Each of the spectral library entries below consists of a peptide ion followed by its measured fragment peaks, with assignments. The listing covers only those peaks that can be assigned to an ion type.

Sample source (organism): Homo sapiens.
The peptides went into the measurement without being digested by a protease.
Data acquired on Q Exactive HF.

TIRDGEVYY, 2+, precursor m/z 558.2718
84.045 3 imm. E-H2O
86.097 21 imm. L/I
102.055 3 imm. E
136.076 100 imm. Y
182.081 24 y1
187.144 4 a2
345.144 5 y2
371.240 1 b3
644.341 3 a6
672.330 26 b6
743.405 8 a7
771.400 11 b7
906.469 7 a8
934.466 4 b8
Posterior probability: 0.95

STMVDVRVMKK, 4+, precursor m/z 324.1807
104.053 69 imm. M
129.102 100 y1-H2O
130.086 49 y1-NH3
147.113 47 y1
161.092 22 a2
189.087 17 b2
254.166 19 y6^3
275.208 8 y2
302.118 10 b3-H2O
380.747 33 y6^2
438.260 16 y7^2
487.795 10 y8^2
Posterior probability: 0.99

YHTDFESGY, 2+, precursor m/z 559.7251
84.045 10 imm. E-H2O
88.040 2 imm. D
102.055 18 imm. E
110.071 24 imm. H
117.066 4 internal-SG-CO
120.081 28 imm. F
136.076 94 imm. Y
145.061 9 internal-SG
182.081 100 y1
199.071 3 internal-TD-H2O
217.082 3 internal-TD
239.101 32 y2
273.135 5 a2
301.129 37 b2
354.140 6 internal-HTD
384.169 2 b3-H2O
402.174 7 b3
499.192 3 b4-H2O
517.206 10 b4
636.278 5 a5
646.253 4 b5-H2O
664.267 7 b5
775.302 2 b6-H2O
793.308 3 b6
919.359 4 b8-H2O
937.375 3 b8
Posterior probability: 0.99

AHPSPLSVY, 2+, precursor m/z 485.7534
70.066 25 imm. P
72.082 100 imm. V
86.097 60 imm. L/I
110.072 9 imm. H
136.076 41 imm. Y
159.113 11 internal-SV-CO
182.082 43 y1
183.149 6 internal-PL-CO
187.108 5 internal-SV
209.104 22 b2
211.144 10 internal-PL
280.166 12 internal-SPL-H2O
281.148 5 y2
298.176 4 internal-SPL
393.188 11 b4
395.228 7 internal-PSPL
603.326 4 b6
672.347 16 b7-H2O
690.362 4 b7
Posterior probability: 0.99